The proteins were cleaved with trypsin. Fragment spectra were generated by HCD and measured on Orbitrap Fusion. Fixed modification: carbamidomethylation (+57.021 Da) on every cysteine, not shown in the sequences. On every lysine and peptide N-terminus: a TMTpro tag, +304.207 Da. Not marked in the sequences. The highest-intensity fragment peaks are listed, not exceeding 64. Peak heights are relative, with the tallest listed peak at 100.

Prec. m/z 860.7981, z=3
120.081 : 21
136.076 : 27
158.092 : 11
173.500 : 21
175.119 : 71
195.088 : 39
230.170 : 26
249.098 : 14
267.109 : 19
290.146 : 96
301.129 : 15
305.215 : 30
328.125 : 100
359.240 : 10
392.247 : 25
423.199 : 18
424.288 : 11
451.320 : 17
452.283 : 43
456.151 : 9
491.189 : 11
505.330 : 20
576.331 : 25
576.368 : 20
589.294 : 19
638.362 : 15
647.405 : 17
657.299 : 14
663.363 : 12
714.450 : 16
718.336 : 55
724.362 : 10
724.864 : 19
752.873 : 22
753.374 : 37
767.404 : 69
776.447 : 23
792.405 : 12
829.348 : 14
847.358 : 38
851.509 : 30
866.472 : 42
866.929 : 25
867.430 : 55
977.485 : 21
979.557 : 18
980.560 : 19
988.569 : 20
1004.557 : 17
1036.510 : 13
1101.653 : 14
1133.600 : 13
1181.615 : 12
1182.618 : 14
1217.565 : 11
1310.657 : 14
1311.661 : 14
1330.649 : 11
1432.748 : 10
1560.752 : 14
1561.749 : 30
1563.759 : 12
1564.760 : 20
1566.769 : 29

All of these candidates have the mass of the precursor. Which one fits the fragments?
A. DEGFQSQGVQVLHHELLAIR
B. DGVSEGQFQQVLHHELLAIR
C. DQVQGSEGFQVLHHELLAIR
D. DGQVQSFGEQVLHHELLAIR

Option B.

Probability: 0.99
Interpreted peaks:
120.08 imm. F
158.09 y1-NH3
175.12 y1
305.22 tag ion
359.24 y3
392.25 a1
576.33 b3
663.36 b4
714.45 y6
792.41 b5
851.51 y7
977.49 b7
988.57 y8
1101.65 y9
Likely co-fragmented peptide: SIAAELDELADDR/2 at m/z 861.45, with y2 290.15, b2 505.33, b3 576.37, y5 589.29, b4 647.41, y6 718.34, b5 776.45, b7 1004.56, b8 1133.60, y11 1217.57, y12 1330.65, b11 1432.75